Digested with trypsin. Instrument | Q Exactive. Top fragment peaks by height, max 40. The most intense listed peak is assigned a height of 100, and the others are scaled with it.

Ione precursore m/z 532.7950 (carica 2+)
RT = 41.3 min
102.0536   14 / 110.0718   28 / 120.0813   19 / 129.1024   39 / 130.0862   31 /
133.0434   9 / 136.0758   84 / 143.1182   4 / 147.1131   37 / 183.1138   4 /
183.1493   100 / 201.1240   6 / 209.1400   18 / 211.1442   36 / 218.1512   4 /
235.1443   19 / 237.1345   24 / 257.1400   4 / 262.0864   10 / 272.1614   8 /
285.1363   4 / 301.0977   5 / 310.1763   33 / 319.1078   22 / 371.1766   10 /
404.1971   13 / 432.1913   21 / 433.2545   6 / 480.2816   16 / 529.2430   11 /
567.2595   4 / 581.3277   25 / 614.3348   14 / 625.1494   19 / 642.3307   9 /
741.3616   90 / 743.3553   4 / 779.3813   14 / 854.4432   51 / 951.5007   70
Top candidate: LPIC[+57.0215]TGLYK (confidence 70%) / LPLC[+57.0215]TGLYK (confidence 25%)
Fragment matches for the first candidate: y1-H2O 129.1024, y1-NH3 130.0862, Imm-C(cam) 133.0434, Imm-Y 136.0758, y1 147.1131, a2 183.1493, b2 211.1442, internal C[+57.0215]T 262.0864, internal TGL 272.1614, internal C[+57.0215]TG-H2O 301.0977, y2 310.1763, internal C[+57.0215]TG 319.1078, internal PIC[+57.0215] 371.1766, internal IC[+57.0215]TG 432.1913, y4 480.2816, internal PIC[+57.0215]TG 529.2430, y5 581.3277, a6 614.3348, b6 642.3307, y6 741.3616, y7 854.4432, y8 951.5007